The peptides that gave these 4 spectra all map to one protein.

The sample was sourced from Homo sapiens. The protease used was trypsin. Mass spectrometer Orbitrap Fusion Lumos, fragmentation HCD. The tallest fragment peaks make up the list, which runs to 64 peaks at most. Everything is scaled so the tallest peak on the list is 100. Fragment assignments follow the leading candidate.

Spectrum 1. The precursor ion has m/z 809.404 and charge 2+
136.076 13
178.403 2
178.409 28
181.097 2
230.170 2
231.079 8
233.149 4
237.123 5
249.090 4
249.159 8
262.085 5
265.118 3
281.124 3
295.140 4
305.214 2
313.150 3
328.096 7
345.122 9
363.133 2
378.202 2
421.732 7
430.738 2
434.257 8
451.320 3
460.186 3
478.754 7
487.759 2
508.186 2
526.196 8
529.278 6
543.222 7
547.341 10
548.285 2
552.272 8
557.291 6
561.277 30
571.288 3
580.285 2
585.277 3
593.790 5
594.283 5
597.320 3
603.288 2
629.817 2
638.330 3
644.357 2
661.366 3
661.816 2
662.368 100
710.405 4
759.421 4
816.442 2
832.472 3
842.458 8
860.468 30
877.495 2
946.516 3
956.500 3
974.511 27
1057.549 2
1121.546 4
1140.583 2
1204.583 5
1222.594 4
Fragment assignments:
- 136.076: imm(Y)
- 231.079: internal M[Oxidation]T-18
- 233.149: y2
- 237.123: internal TY-28
- 249.090: internal M[Oxidation]T
- 262.085: internal NM[Oxidation]
- 265.118: internal TY
- 295.140: internal PTN-18
- 305.214: tag ion
- 313.150: internal PTN
- 345.122: internal TNM[Oxidation]-18
- 363.133: internal TNM[Oxidation]
- 378.202: y3-18
- 434.257: b1
- 460.186: internal PTNM[Oxidation]
- 526.196: internal NM[Oxidation]TY
- 547.341: b2
- 644.357: b3-18
- 662.368: b3
- 759.421: b4
- 832.472: a5
- 842.458: b5-18
- 860.468: b5
- 946.516: a6
- 956.500: b6-18
- 974.511: b6
- 1057.549: b7-64
- 1121.546: b7
- 1204.583: b8-18
- 1222.594: b8
Shortlist:
1) [TMTpro]-ELDPTNM[Oxidation]TYIT, 0.99

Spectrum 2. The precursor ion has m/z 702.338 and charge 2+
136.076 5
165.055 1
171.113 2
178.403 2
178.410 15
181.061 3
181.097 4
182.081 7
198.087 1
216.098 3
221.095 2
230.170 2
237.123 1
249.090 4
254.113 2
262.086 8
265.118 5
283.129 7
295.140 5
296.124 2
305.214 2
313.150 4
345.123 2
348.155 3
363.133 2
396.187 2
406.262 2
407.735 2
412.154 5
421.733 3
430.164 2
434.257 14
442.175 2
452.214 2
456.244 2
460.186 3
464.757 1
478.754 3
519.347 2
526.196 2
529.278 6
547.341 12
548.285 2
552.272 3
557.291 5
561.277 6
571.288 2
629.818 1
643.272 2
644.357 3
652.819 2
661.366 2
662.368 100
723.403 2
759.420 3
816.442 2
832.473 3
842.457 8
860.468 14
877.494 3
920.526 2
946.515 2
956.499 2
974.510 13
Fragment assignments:
- 136.076: imm(Y)
- 182.081: y1
- 198.087: internal TN-18
- 216.098: internal TN
- 221.095: internal M[Oxidation]T-28
- 249.090: internal M[Oxidation]T
- 262.086: internal NM[Oxidation]
- 265.118: y2-18
- 283.129: y2
- 295.140: internal PTN-18
- 305.214: tag ion
- 313.150: internal PTN
- 345.123: internal TNM[Oxidation]-18
- 363.133: internal TNM[Oxidation]
- 406.262: a1
- 412.154: y3-18
- 430.164: y3
- 434.257: b1
- 460.186: internal PTNM[Oxidation]
- 519.347: a2
- 526.196: y4-18
- 547.341: b2
- 644.357: b3-18
- 662.368: b3
- 759.420: b4
- 832.473: a5
- 842.457: b5-18
- 860.468: b5
- 946.515: a6
- 956.499: b6-18
- 974.510: b6
Shortlist:
1) [TMTpro]-ELDPTNM[Oxidation]TY, 0.99

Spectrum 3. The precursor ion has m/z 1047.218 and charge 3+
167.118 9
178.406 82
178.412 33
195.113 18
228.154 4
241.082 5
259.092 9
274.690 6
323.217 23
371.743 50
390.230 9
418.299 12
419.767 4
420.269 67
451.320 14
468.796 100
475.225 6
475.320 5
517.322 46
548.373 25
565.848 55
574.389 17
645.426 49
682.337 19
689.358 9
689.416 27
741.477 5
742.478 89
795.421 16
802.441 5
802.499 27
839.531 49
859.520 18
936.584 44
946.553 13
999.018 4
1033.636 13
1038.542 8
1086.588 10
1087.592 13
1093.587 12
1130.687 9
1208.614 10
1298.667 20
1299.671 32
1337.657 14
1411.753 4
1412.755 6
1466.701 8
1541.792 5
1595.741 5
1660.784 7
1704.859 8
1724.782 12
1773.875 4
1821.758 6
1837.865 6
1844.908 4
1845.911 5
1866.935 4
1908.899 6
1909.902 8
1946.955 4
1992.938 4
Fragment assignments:
- 167.118: internal PP-28
- 195.113: internal PP
- 241.082: internal EE-18
- 259.092: internal EE
- 274.690: y2^2
- 323.217: y3^2
- 371.743: y4^2
- 418.299: b1
- 420.269: y5^2
- 451.320: y1
- 468.796: y6^2
- 475.320: b2
- 517.322: y7^2
- 548.373: y2
- 565.848: y8^2
- 574.389: b3
- 645.426: y3
- 689.416: b4
- 742.478: y4
- 802.499: b5
- 839.531: y5
- 859.520: b6
- 936.584: y6
- 946.553: b7
- 1033.636: y7
- 1093.587: b8
- 1130.687: y8
- 1208.614: b9
- 1337.657: b10
- 1466.701: b11
- 1595.741: b12
- 1660.784: b13-64
- 1724.782: b13
- 1773.875: b14-64
- 1837.865: b14
- 1844.908: b15-64
- 1845.911: b15-64 isotope
- 1908.899: b15
- 1909.902: b15 isotope
Shortlist:
1) [TMTpro]-LGVDLGSM[Oxidation]DEEEEIATPPPPPPPK[TMTpro], 0.99

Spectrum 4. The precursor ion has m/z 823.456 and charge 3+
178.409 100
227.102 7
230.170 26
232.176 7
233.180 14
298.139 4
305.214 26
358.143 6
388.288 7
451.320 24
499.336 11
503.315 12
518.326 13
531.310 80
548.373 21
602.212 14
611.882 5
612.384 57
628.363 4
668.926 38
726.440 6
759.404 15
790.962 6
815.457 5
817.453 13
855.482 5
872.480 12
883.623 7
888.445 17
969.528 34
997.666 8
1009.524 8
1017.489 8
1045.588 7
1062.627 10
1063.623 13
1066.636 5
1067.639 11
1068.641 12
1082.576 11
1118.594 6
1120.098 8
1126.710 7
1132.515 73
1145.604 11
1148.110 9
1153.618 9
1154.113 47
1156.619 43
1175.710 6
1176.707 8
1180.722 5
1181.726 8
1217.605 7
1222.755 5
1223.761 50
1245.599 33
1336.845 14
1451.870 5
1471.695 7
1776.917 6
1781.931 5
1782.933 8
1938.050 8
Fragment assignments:
- 227.102: internal EP
- 305.214: tag ion
- 358.143: internal EPM
- 451.320: y1
- 499.336: y3^2
- 503.315: a2
- 531.310: b2
- 602.212: internal PMEED
- 612.384: y5^2
- 628.363: b3
- 668.926: y6^2
- 726.440: y7^2
- 759.404: b4
- 790.962: y8^2
- 817.453: p-18^3
- 855.482: y9^2
- 883.623: y2
- 888.445: b5
- 969.528: y11^2
- 997.666: y3
- 1009.524: b12^2
- 1017.489: b6
- 1126.710: y4
- 1132.515: b7
- 1217.605: a8
- 1223.761: y5
- 1245.599: b8
- 1336.845: y6
- 1451.870: y7
- 1471.695: b10
- 1938.050: y11
Shortlist:
1) [TMTpro]-PEPMEEDLPENK[TMTpro]K[TMTpro], 0.99

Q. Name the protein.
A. Stress-induced-phosphoprotein 1 (STIP1, P31948).

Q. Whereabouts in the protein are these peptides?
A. LGVDLGSMDEEEEIATPPPPPPPK (183-206), PEPMEEDLPENKK (211-223), ELDPTNMTY (253-261), ELDPTNMTYIT (253-263).

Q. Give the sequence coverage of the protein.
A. 9%, that is 48 of 543 residues.